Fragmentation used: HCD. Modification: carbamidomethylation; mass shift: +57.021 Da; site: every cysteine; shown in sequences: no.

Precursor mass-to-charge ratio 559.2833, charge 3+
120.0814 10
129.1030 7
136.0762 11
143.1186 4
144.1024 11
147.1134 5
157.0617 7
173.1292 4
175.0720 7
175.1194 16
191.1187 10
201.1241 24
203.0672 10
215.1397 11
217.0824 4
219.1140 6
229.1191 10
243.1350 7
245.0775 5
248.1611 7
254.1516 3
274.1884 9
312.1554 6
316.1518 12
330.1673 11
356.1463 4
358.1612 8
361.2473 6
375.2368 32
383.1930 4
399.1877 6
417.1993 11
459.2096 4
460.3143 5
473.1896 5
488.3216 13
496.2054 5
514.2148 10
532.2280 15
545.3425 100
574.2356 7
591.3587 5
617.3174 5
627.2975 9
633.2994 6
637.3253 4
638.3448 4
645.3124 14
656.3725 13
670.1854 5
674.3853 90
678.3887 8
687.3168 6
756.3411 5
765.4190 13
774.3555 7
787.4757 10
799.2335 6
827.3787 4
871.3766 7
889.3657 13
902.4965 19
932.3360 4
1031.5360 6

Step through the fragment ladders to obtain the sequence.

At charge 3+, a precursor m/z of 559.2833 gives a neutral mass of 1674.828 Da.

Here is the y series, read from the C-terminus and starting from water plus a proton (19.018):
y1 175.1194: +156.1016 = R
y2 274.1884: +99.0690 = V
y3 375.2368: +101.0484 = T
y4 488.3216: +113.0848 = L/I
y5 545.3425: +57.0209 = G
y6 674.3853: +129.0428 = E
y7 787.4757: +113.0904 = L/I
y8 902.4965: +115.0208 = D
y9 1031.5360: +129.0395 = E
Step from the last y ion to MH+: 644.30 = a gap, left open

b series read N-terminus first; origin at a proton (1.007):
b2 203.0672: +202.0599 = possibly A + M, or D + S
b3 316.1518: +113.0846 = L/I
b4 417.1993: +101.0475 = T
b5 532.2280: +115.0287 = D
b6 645.3124: +113.0844 = L/I
b7 774.3555: +129.0431 = E

Sequence with mass gaps: <202.0599>LTDLEDLEGLTVR. L stands for leucine or isoleucine, which have the same mass.

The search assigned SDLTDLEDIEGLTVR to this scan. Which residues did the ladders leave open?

SD weighs 202.059, for the gap of 202.0599.
Whole peptide: calculated 1674.831 Da, measured 1674.828.

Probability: 0.99
Fragment annotation:
- y5, 545.3425
- y6, 674.3853
- y3, 375.2368
- internal TV, 201.1241
- y8, 902.4965
- y1, 175.1194
- b5, 532.2280
- b6, 645.3124
- y6-H2O, 656.3725
- y4, 488.3216
- b3, 316.1518
- internal DLT, 330.1673
- b4, 417.1993
- internal LT, 215.1397
- internal DL, 229.1191
- b5-H2O, 514.2148
- y7, 787.4757
- b2, 203.0672
- y2, 274.1884
- b6-H2O, 627.2975
- internal DLE, 358.1612
- b7, 774.3555
- a2, 175.0720
- internal LE, 243.1350
- b8-H2O, 871.3766
- b4-H2O, 399.1877
- internal DLT-H2O, 312.1554
- y9, 1031.5360
- b7-H2O, 756.3411
- a6, 617.3174
- internal DLED, 473.1896
- internal ED, 245.0775
- internal TD, 217.0824
- internal TDLE, 459.2096
- internal TV-CO, 173.1292